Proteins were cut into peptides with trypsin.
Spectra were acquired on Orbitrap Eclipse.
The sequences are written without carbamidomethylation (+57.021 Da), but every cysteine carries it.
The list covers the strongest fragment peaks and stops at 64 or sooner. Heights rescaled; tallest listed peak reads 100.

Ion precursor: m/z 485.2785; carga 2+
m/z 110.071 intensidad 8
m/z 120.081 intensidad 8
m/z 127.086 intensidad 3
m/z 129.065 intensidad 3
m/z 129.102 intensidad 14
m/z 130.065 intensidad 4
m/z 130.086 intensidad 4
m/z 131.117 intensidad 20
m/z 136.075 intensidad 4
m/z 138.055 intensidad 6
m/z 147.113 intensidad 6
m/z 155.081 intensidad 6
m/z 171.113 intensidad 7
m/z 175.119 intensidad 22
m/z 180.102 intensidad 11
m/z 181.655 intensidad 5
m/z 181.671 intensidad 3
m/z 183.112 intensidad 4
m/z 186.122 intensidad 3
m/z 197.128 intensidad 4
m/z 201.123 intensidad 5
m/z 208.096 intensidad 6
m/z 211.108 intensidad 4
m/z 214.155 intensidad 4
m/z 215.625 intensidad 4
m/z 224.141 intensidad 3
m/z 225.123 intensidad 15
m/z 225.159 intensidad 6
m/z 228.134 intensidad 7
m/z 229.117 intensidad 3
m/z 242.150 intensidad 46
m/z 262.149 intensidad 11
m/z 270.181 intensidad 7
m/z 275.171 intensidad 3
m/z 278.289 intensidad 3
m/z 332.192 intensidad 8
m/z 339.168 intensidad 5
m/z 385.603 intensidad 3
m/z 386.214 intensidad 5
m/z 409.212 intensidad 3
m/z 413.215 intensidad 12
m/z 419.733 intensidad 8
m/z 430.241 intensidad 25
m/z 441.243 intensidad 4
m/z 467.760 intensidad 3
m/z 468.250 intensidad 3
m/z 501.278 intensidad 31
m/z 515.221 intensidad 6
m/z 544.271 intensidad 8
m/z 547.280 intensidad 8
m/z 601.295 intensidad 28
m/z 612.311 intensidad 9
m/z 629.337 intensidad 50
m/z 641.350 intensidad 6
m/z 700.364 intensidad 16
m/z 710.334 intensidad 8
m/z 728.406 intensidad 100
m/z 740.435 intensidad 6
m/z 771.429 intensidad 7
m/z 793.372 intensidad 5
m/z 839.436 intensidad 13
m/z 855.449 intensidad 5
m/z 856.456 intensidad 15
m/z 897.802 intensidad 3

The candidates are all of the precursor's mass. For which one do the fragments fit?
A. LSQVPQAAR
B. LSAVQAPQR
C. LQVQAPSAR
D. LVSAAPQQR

(C)

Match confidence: very high, 99%
Interpreted peaks: y1 at 175.119; y4 at 430.241; y4(2+) at 215.625; y5 at 501.278; y6 at 629.337; y7 at 728.406; y8 at 856.456; b2 at 242.150; y4-NH3 at 413.215; y6-NH3 at 612.311; y8-NH3 at 839.436; y8-H2O(2+) at 419.733; b2-H2O at 224.141; b2-NH3 at 225.123; a2 at 214.155; internal-QV at 228.134